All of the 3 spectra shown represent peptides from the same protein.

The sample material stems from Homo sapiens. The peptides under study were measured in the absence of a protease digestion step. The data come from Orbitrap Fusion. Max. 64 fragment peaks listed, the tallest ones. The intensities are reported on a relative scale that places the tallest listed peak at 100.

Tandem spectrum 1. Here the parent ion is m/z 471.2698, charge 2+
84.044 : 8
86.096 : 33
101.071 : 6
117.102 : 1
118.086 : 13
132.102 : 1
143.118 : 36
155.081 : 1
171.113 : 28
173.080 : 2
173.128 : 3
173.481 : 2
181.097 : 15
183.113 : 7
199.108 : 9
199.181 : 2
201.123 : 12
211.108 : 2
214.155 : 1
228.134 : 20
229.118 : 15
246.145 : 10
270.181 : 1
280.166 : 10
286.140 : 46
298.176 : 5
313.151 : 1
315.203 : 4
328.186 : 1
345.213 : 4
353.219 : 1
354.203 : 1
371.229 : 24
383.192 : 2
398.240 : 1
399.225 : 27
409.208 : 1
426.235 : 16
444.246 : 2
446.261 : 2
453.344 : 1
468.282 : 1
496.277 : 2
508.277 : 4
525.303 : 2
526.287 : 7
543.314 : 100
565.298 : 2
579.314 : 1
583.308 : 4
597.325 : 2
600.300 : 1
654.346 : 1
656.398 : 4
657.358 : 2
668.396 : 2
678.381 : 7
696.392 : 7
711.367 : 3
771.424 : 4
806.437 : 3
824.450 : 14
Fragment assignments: 118.09 [y_1], 246.15 [y_2], 345.21 [y_3], 446.26 [y_4], 543.31 [y_5], 656.40 [y_6], 771.42 [y_7], 171.11 [b_2], 286.14 [b_3], 399.23 [b_4], 496.28 [b_5], 597.33 [b_6], 696.39 [b_7], 824.45 [b_8], 228.13 [y_2-H2O], 229.12 [y_2-NH3], 328.19 [y_3-NH3], 525.30 [y_5-H2O], 526.29 [y_5-NH3], 579.31 [b_6-H2O], 678.38 [b_7-H2O], 806.44 [b_8-H2O], 143.12 [a_2], 371.23 [a_4], 468.28 [a_5], 668.40 [a_7], 173.13 [internal-TV-CO], 181.10 [internal-PT-H2O], 183.11 [internal-TV-H2O], 199.11 [internal-PT], 201.12 [internal-TV], 280.17 [internal-PTV-H2O], 298.18 [internal-PTV], 426.24 [internal-PTVQ], 84.04 [imm. Q-NH3], 86.10 [imm. L/I], 101.07 [imm. Q]
Putative peptide: GLDIPTVQV (confidence 99%)

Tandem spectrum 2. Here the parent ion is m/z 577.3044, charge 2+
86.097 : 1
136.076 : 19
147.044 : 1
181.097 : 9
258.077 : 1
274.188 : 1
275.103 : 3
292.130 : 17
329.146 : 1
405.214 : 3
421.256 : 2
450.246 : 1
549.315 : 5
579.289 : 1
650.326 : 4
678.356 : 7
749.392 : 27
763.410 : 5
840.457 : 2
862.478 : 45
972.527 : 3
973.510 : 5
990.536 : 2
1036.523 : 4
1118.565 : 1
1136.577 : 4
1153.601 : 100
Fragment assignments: 274.19 [y_2], 421.26 [y_3], 549.32 [y_4], 678.36 [y_5], 749.39 [y_6], 862.48 [y_7], 990.54 [y_8], 292.13 [b_2], 405.21 [b_3], 1036.52 [b_8], 972.53 [y_8-H2O], 973.51 [y_8-NH3], 275.10 [b_2-NH3], 1153.60 [precursor], 329.15 [internal-AEQ], 86.10 [imm. L/I], 136.08 [imm. Y]
Putative peptide: YQIAEQFRV (confidence 99%)

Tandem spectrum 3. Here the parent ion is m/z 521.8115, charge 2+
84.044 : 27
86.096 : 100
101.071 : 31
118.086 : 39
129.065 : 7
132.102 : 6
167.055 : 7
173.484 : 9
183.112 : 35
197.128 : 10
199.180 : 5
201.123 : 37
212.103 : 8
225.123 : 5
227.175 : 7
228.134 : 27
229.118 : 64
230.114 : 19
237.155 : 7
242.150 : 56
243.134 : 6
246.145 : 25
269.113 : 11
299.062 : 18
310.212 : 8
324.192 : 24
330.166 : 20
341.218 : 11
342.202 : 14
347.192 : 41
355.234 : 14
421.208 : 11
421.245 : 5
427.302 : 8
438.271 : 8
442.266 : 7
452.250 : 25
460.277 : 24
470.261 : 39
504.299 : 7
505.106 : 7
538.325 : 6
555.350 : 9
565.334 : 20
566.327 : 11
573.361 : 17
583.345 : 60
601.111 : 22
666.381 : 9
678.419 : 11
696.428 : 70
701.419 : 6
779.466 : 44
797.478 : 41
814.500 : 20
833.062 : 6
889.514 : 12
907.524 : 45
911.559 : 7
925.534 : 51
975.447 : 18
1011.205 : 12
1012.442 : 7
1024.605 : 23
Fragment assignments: 118.09 [y_1], 246.15 [y_2], 347.19 [y_3], 460.28 [y_4], 573.36 [y_5], 701.42 [y_6], 814.50 [y_7], 229.12 [b_2], 342.20 [b_3], 470.26 [b_4], 583.35 [b_5], 696.43 [b_6], 797.48 [b_7], 925.53 [b_8], 228.13 [y_2-H2O], 330.17 [y_3-NH3], 442.27 [y_4-H2O], 555.35 [y_5-H2O], 324.19 [b_3-H2O], 452.25 [b_4-H2O], 565.33 [b_5-H2O], 678.42 [b_6-H2O], 779.47 [b_7-H2O], 907.52 [b_8-H2O], 201.12 [a_2], 199.18 [internal-IL-CO], 212.10 [internal-TQ-H2O], 227.18 [internal-IL], 230.11 [internal-TQ], 242.15 [internal-LQ], 341.22 [internal-VLQ], 355.23 [internal-LQI], 84.04 [imm. E-H2O], 86.10 [imm. L/I], 101.07 [imm. Q]
Putative peptide: EVLQILTQV (confidence 99%)

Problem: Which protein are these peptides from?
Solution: Probable ATP-dependent RNA helicase DDX49 (DDX49, Q9Y6V7).

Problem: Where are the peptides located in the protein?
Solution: YQIAEQFRV (84-92), GLDIPTVQV (311-319), EVLQILTQV (380-388).

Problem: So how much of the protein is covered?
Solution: 27 of 483 amino acid residues (6%).